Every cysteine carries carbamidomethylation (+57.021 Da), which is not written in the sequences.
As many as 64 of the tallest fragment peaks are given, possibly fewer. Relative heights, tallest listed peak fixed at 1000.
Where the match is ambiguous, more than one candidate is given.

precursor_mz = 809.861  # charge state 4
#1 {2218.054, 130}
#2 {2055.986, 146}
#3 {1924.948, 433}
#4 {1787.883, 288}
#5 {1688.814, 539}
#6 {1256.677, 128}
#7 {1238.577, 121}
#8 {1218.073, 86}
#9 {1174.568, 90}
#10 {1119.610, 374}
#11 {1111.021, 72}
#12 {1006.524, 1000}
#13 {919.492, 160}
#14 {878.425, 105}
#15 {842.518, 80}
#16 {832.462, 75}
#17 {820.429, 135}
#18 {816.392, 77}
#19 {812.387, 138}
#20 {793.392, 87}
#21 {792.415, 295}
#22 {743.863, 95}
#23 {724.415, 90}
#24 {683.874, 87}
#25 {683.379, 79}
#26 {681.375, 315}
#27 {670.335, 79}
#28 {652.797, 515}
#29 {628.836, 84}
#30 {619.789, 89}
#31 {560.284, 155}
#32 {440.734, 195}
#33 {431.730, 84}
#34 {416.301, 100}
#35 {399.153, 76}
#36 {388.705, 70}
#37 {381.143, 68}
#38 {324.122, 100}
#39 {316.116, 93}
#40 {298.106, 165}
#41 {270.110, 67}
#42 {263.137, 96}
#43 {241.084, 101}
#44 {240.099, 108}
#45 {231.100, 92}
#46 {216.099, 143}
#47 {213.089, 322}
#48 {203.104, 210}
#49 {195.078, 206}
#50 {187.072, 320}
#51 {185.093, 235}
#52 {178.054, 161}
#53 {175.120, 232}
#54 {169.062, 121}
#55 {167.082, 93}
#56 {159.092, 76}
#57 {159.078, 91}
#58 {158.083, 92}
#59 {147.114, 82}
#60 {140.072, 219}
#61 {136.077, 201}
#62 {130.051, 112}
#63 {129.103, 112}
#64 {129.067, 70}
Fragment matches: 129.103 = y1-H2O | 136.077 = Y immonium | 147.114 = y1 | 159.078 = internal SA | 169.062 = internal EG-H2O | 187.072 = internal EG | 203.104 = a2 | 213.089 = b2-H2O | 216.099 = internal QS | 231.100 = b2 | 298.106 = internal EGE-H2O | 316.116 = internal EGE | 399.153 = b4-H2O | 416.301 = y3 | 628.836 = y11++ | 816.392 = y14++ | 832.462 = y7 | 919.492 = y8 | 1006.524 = y9 | 1119.610 = y10 | 1256.677 = y11 | 1688.814 = y15 | 1787.883 = y16 | 1924.948 = y17 | 2055.986 = y18
ID: ETEGEEQSQYMHVGSCQHLSSSAEELRK - highly likely, 90%
Mods: only the fixed ones
Calculated mass: 3235.4146 Da
Explained intensity: 51%
Bond coverage: 13 of 27
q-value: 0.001
Protein's organism: Homo sapiens
Neutral mass: 3235.415 Da
Residues whose order the peaks leave open: E1-T2, E3-Y10, S15-Q17, S22-E25, L26-R27

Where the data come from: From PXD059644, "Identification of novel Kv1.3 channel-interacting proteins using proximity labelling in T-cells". The sample was sourced from Homo sapiens. Conditions of this sample: strain: Jurkat clone E6-1; material: cells; medium: RPMI-1640 with 10% FBS. Protein cleavage by trypsin. Instrument | Q Exactive. The peak lists were processed by MaxQuant, which moves fragments of known charge to their 1+ m/z.